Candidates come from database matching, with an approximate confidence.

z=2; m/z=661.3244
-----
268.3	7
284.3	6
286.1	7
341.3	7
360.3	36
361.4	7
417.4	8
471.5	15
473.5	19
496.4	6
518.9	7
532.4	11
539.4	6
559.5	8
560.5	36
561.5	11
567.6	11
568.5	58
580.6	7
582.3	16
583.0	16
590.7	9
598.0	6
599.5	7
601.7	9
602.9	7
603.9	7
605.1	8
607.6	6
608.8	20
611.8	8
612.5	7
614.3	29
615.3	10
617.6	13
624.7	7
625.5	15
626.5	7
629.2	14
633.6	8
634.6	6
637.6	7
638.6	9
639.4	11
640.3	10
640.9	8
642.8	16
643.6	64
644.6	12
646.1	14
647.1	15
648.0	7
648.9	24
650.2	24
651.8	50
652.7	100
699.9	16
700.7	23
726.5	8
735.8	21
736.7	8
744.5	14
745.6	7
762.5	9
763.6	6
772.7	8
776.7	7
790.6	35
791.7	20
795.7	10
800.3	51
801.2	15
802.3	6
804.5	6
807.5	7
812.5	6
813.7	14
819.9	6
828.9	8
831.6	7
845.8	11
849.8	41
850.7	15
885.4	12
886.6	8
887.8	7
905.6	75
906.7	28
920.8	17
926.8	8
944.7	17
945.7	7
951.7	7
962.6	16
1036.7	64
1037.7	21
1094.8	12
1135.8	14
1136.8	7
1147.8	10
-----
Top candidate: VSVMDETSLGQR
Certainty: 99%
Modifications: none
Chemical formula: C53H92N16O21S
Calculated mass: 1320.6344 Da
Error: -0.1 ppm
Explained intensity: 41%
Measured neutral mass: 1320.634 Da
Labelled peaks: y3 (360.3); y4 (473.5); y5 (560.5); y7 (790.6); y8 (905.6); y9 (1036.7); y9++ (518.9); y10 (1135.8); y10++ (568.5); b4 (417.4); b5 (532.4); b7 (762.5); b9 (962.6); b11 (1147.8); b3-H2O (268.3); b7-H2O (744.5); b8-H2O (831.6); b9-H2O (944.7); parent-H2O++ (652.7); y3 isotope (361.4); y5 isotope (561.5); b7-H2O isotope (745.6); y7 isotope (791.7); y8 isotope (906.7); b9-H2O isotope (945.7); y9 isotope (1037.7); y10 isotope (1136.8)

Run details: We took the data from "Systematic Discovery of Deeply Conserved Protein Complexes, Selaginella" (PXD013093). The sample was sourced from Selaginella moellendorffii. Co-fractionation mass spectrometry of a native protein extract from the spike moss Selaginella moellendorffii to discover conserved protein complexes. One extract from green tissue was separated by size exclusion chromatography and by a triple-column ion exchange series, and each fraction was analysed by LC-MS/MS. Experimental condition: run type: fraction series; material: green tissue; extract: native protein extract, size exclusion chromatography; fraction: SEC fraction 20. Digestion enzyme: trypsin. Run on Orbitrap Fusion Lumos. Fragments were measured at unit resolution, so match them within 0.5 m/z.